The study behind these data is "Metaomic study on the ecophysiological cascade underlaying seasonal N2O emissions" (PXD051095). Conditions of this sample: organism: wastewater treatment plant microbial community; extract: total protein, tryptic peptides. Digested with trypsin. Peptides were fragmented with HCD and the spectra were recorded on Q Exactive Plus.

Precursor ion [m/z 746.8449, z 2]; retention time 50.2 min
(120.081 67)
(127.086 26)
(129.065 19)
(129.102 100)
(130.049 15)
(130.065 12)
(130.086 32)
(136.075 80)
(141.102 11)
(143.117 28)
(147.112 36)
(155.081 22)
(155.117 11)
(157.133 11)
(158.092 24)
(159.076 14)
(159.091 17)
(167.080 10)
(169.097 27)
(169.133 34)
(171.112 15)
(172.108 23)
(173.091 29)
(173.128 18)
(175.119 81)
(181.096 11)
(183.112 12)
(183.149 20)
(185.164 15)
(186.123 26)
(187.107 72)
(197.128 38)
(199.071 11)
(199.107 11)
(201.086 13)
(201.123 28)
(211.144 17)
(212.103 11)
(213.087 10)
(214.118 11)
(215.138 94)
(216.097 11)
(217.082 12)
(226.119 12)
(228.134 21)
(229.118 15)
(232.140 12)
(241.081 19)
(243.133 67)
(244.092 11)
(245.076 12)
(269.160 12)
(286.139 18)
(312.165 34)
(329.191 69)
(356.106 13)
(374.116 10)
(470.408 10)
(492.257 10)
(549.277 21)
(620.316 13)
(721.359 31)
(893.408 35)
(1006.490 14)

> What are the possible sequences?
IEEDLGDTAGYPGR
Est. probability: 0.99

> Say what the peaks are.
{"a2": 215.138, "y1": 175.119, "imm Y": 136.075, "y3": 329.191, "b2": 243.133, "y9": 893.408, "y3-NH3": 312.165, "y7": 721.359, "y1-NH3": 158.092, "y5": 549.277, "int DLG": 286.139, "y10": 1006.490, "y6": 620.316, "int EED-H2O": 356.106, "y2": 232.140, "int EED": 374.116, "y4": 492.257}